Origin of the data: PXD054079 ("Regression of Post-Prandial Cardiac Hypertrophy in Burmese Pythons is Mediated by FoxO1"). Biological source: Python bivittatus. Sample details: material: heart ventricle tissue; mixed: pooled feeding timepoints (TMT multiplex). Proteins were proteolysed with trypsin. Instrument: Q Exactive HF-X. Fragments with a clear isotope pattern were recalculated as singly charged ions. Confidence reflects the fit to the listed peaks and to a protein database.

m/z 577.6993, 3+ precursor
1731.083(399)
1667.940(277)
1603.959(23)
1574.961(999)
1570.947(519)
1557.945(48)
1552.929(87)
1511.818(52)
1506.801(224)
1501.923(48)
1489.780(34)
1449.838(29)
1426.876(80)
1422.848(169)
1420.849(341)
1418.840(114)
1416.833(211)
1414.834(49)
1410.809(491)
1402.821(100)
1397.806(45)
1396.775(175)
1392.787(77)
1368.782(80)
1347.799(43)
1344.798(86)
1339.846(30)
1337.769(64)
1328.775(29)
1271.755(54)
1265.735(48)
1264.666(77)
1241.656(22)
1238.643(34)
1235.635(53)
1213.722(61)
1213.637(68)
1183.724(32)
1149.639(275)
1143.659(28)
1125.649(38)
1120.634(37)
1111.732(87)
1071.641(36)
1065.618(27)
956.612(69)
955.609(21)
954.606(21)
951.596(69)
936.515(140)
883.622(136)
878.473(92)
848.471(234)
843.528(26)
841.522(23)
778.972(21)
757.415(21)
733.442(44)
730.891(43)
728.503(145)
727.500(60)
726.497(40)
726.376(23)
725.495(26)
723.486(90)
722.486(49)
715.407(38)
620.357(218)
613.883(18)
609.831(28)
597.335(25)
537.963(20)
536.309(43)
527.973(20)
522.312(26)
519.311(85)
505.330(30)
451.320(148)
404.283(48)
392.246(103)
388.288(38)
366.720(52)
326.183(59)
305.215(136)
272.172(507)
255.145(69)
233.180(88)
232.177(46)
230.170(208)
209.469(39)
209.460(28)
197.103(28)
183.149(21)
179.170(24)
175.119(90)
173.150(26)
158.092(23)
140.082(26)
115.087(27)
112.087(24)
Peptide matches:
1. [TMTpro]-SIDLDK[TMTpro]K[TMTpro] (90%)
Modifications: a TMTpro tag on the N-terminus, a TMTpro tag on K6 and a TMTpro tag on K7
Molecular formula: C59[13C]21H138N12[15N]6O22
Theoretical neutral mass: 1730.0760 Da
Precursor mass error: +0.1 ppm
Cleavages seen: 6 of 6
Protein match: Serine/threonine-protein phosphatase (LOC103054252, A0A9F2W8Y8)
Taxon: Python bivittatus
Peak annotations: 305.215 (tag ion), 392.246 (b1), 451.320 (y1), 505.330 (b2), 613.883 (y5^2+), 620.357 (b3), 733.442 (b4), 848.471 (b5), 883.622 (y2), 1111.732 (y4), 1339.846 (y6), 1731.083 (p)